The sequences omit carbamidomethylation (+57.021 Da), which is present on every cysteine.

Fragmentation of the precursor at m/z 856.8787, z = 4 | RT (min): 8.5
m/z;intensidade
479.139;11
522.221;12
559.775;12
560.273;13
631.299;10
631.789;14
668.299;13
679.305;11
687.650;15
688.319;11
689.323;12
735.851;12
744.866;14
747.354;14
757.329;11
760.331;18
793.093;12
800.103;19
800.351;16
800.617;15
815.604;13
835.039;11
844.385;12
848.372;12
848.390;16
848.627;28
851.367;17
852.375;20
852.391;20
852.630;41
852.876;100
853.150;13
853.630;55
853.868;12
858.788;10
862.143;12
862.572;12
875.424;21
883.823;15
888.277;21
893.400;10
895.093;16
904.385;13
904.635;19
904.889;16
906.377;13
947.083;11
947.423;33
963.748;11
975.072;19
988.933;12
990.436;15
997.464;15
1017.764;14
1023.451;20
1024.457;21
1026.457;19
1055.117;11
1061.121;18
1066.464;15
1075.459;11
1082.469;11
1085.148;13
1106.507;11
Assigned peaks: 747.354 (y6), 875.424 (y7 +Q), 990.436 (y8 +D), 559.775 (y9++ +K), 760.331 (y13++), 904.385 (y15++ +CQ), 1082.469 (y18++ +NLE), 947.083 (y24+++), 1023.451 (y26+++ +TQ), 631.299 (b11++), 688.319 (b12++ +N), 744.866 (b13++ +L), 988.933 (b17++), 893.400 (b23+++), 1055.117 (b27+++), 1106.507 (b10-H2O), 679.305 (b12-H2O++), 735.851 (b13-H2O++), 852.391 (prec-H2O++++), 852.630 (prec-NH3++++), 560.273 (y9++ isotope), 852.876 (prec-NH3++++ isotope), 904.889 (y15++ isotope), 947.423 (y24+++ isotope)
Putative peptide: EVQTQHTTAQHNLECQASQDKDQEDLQSR
Certainty: 0.90
Modifications: only the fixed ones
Error: -14.3 ppm
Intensity explained: 42%
Bonds covered: 13 of 28
Neutral mass: 3423.486 Da

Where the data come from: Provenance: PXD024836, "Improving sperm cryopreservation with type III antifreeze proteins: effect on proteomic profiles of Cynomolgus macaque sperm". Digestion protease: trypsin. MS used: timsTOF Pro.